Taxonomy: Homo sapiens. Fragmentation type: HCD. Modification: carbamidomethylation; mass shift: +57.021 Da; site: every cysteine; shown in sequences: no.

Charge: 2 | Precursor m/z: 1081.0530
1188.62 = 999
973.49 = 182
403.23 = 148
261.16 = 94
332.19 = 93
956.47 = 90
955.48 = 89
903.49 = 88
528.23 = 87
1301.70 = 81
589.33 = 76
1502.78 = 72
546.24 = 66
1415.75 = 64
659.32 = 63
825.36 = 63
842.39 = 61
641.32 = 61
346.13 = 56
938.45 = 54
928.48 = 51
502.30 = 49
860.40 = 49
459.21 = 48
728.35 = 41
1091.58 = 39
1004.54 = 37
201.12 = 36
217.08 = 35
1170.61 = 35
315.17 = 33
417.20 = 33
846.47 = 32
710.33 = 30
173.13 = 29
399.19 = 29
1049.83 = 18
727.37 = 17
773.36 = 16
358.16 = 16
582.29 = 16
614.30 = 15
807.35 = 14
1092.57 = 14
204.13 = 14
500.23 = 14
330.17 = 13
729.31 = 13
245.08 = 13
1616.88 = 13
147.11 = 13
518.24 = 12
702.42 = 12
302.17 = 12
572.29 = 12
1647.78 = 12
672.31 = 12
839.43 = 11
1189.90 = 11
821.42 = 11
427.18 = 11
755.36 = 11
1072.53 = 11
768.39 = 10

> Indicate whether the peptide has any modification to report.
No reportable modification.

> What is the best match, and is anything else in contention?
SLTDELSNLPSTGGSLSVAAGGK
Match probability: 99%

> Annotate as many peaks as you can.
y1 at 147.11, a2 at 173.13, b2 at 201.12, y2 at 204.13, int. TD at 217.08, int. DE at 245.08, y3 at 261.16, b3 at 302.17, y4-17 at 315.17, int. LTD at 330.17, y4 at 332.19, int. TDE at 346.13, int. DEL at 358.16, b4-18 at 399.19, y5 at 403.23, b4 at 417.20, int. LTDE at 459.21, y6 at 502.30, a5 at 518.24, b5-18 at 528.23, b5 at 546.24, y7 at 589.33, b6-18 at 641.32, b6 at 659.32, y8 at 702.42, b7-18 at 728.35, b8-18 at 842.39, y10 at 846.47, b8 at 860.40, y11 at 903.49, b9-18 at 955.48, b9-17 at 956.47, b9 at 973.49, y12 at 1004.54, precursor-17^2 at 1072.53, y13 at 1091.58, y14-18 at 1170.61, y14 at 1188.62, y15 at 1301.70, y16 at 1415.75, y17 at 1502.78

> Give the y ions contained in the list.
y1, y2, y3, y4, y5, y6, y7, y8, y10, y11, y12, y13, y14, y15, y16 and y17.

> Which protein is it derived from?
Charged multivesicular body protein 2a (CHMP2A, O43633), residues 174 to 196.